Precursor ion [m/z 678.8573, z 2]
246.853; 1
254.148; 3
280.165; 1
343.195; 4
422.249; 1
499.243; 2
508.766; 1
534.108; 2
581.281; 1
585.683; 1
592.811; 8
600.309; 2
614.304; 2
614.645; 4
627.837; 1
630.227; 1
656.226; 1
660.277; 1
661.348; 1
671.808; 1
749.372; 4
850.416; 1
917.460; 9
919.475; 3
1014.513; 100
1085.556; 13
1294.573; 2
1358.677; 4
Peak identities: 749.372 [y(8)]; 917.460 [y(10)]; 1014.513 [y(11)]; 1085.556 [y(12)]; 592.811 [y(13)^2]; 343.195 [b(4)]; 499.243 [y(11)-NH3^2]; 254.148 [b(3)-H2O]
Potential peptides:
- ATVAPPATQSAAGSK: fairly confident, 90%
Mods: none | Chemical formula: C57H97N17O21 | Mass error: -3.3 ppm | Explained intensity: 80% | Bond coverage: 5 of 14 | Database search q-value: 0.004 | Measured neutral mass: 1355.700 Da | Peptide ends: one end was not made by the enzyme

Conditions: Species of origin: Periconia digitata. Sample details: strain: Y3 (CNCM I-4278); material: mycelium. Proteins were proteolysed with trypsin. MS used: timsTOF Pro.